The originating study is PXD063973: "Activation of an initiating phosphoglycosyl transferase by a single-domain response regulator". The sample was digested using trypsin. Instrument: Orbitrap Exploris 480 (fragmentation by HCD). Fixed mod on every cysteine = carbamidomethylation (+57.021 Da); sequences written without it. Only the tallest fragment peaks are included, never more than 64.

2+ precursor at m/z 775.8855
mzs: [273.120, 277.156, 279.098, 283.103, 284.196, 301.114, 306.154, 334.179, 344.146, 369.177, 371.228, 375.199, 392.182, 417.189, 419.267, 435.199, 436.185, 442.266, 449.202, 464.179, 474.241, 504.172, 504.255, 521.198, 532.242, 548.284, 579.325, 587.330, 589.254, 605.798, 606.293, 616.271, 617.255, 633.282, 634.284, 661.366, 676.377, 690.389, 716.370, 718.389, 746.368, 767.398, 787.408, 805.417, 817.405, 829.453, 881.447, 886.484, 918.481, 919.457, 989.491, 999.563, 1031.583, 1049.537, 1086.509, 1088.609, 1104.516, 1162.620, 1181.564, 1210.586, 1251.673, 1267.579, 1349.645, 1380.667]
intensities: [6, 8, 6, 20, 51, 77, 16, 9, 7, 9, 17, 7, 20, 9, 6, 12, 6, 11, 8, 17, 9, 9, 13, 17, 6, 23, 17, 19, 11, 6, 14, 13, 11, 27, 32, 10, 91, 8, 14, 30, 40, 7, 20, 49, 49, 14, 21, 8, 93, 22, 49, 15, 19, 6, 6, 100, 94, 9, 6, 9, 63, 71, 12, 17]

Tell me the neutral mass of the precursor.
Result 1549.756 Da; calc: (m/z − 1.00728) × 2.

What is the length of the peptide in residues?
Residue count: 14.

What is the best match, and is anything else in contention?
* GILYDATALEEAER, 0.99

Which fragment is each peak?
375.20 y3 | 633.28 y5 | 746.37 y6 | 817.41 y7 | 989.49 y9 | 1104.52 y10 | 1267.58 y11 | 1380.67 y12 | 284.20 b3 | 805.42 b8 | 1086.51 y10-H2O | 277.16 internal-LY | 279.10 internal-YD | 392.18 internal-LYD

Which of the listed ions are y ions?
y3, y5, y6, y7, y9, y10, y11 and y12.

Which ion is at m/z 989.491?
m/z: 989.491 | Ion: y9 | Description: the last 9 residues (ATALEEAER), charge 1+

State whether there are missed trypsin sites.
Missed sites: 0.